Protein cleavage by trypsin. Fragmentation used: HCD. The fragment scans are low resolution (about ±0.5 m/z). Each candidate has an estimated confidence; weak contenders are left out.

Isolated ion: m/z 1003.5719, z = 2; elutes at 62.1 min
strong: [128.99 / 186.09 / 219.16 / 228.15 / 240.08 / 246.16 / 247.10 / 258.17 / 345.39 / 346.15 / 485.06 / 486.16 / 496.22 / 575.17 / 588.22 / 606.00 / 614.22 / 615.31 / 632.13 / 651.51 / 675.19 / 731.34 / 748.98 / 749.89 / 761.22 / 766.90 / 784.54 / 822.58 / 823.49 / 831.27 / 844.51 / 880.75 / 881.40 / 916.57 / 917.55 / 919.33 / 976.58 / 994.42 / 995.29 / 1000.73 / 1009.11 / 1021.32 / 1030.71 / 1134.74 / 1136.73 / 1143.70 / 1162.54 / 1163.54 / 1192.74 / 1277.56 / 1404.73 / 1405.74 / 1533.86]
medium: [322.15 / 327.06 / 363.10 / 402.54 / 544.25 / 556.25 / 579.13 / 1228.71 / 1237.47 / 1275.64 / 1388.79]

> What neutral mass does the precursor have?
The neutral mass is 2005.129 Da, from (m/z − 1.00728) × 2.

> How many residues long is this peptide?
It contains 17 residues.

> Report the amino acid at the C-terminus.
Lysine [K].

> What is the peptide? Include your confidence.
{"VFVQKEIADKFINEVVK": "99%"}

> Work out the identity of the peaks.
b2+ = 247.10 | y15++ = 880.75 | b6+ = 731.34 | y8+ = 976.58 | a2+ = 219.16 | b7+ = 844.51 | b9+ = 1030.71 | y2-H2O+ = 228.15 | y3+ = 345.39 | y10+ = 1162.54 | prec-H2O++ = 994.42 | y13++ or b13++ = 766.90 | y12+ = 1404.73 | y5+ = 588.22 | y2+ = 246.16 | y1-H2O+ = 128.99 | y11+ = 1275.64 | y3-H2O+ = 327.06

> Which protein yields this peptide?
4-trimethylaminobutyraldehyde dehydrogenase (Aldh9a1, Q9JLJ2), residues 294 to 310.

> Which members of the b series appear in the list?
b2, b6, b7 and b9.